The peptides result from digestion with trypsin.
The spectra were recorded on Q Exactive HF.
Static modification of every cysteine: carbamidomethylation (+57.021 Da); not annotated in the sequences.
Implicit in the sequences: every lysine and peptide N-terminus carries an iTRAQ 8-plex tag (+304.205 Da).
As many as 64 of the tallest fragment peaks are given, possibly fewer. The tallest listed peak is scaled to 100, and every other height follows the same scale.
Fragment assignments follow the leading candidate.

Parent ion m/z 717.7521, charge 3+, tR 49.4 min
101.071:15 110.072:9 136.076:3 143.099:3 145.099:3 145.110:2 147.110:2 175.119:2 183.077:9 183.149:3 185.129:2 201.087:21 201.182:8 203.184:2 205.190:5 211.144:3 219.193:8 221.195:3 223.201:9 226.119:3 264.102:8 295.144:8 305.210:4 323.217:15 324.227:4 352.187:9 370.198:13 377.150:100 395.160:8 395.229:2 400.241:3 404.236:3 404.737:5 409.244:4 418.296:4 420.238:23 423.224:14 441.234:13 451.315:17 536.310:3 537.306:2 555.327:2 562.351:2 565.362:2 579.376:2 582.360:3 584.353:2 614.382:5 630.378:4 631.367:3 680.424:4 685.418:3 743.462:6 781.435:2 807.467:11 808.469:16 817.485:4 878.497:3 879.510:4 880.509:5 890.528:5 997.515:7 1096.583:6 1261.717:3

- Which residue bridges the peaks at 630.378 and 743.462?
  Here the gap is 113.084, a match for leucine or isoleucine (L/I) with its residue mass of 113.084.

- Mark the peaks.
  * 101.071 = imm(Q)
* 110.072 = imm(H)
* 400.241 = y4-H2O²⁺
* 409.244 = y4²⁺
* 420.238 = b1
* 451.315 = y1
* 562.351 = y2-NH3
* 579.376 = y2
* 630.378 = b3
* 631.367 = y8²⁺
* 680.424 = y3
* 743.462 = b4
* 817.485 = y4
* 890.528 = b5
* 1261.717 = y8

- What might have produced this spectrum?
  DPILFPSFIHTQK [99%]

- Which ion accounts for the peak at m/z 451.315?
  At m/z 451.315 the ion is y1, which denotes the last residue (K), charge 1+.

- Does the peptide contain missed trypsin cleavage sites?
  No.